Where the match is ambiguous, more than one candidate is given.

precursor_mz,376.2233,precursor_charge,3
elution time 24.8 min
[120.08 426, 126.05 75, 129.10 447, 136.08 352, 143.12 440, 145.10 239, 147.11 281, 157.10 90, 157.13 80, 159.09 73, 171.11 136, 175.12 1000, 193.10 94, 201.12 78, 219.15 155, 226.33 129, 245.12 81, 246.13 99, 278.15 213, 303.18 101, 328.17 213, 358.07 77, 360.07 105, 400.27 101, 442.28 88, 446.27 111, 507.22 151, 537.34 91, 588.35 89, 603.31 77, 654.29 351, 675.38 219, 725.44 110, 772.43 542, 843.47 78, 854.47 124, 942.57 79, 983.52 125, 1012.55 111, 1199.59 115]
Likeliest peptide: AVIAPSGVERK
Assignment confidence: high, 99%
Formula: C49H87N15O15; Calculated mass: 1125.6506 Da; Bond coverage: 6 of 10; Species: Rattus norvegicus; Stretches of unproven order: A1-V2, G7-R10
Peak identities:
y1-H2O	129.10
a2	143.12
y1	147.11
b2	171.11
y5	588.35
y6	675.38
y7	772.43
y8	843.47

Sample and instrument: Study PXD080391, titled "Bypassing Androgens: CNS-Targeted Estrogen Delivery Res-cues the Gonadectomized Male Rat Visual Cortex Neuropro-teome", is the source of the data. Source species: Rattus norvegicus. Conditions of this sample: strain: Brown Norway; material: visual cortex; treatment: orchiectomy. The proteins had been digested by trypsin. The experiment used Orbitrap Exploris 480 as its mass spectrometer.